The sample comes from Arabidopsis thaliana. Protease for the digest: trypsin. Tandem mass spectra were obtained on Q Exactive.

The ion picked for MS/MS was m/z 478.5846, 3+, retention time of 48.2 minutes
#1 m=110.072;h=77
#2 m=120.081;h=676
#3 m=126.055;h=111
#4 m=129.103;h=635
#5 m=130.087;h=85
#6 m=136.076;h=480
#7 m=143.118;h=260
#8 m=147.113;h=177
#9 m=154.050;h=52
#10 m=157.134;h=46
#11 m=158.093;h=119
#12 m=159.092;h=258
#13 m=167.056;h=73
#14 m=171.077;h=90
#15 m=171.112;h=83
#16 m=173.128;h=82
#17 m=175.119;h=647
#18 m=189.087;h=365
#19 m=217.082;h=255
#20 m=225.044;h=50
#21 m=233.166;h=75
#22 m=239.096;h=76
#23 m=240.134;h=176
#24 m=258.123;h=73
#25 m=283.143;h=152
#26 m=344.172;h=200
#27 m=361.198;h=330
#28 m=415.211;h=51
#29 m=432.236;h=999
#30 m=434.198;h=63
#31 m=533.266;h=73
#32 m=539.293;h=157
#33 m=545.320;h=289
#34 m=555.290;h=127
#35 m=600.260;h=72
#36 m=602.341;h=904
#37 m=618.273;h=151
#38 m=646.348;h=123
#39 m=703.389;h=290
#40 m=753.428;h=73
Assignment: SEEKGSLTGLAWR
Confidence: 0.99
Mods: none
Elemental formula: C62H100N18O21
Precursor error: +0.6 ppm
Matched intensity: 59%
Backbone bonds with an ion: 8 of 12
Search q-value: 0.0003
Observed mass: 1432.732 Da
Order not fixed by the main ion series: S1-E2, E3-S6
Fragment matches:
- 175.119: y1
- 361.198: y2
- 432.236: y3
- 545.320: y4
- 602.341: y5
- 703.389: y6
- 217.082: b2
- 618.273: b6
- 158.093: y1-17
- 344.172: y2-17
- 415.211: y3-17
- 600.260: b6-18
- 189.087: a2
- 143.118: int GL-28
- 171.112: int GL
- 258.123: int AW
- 159.092: imm. W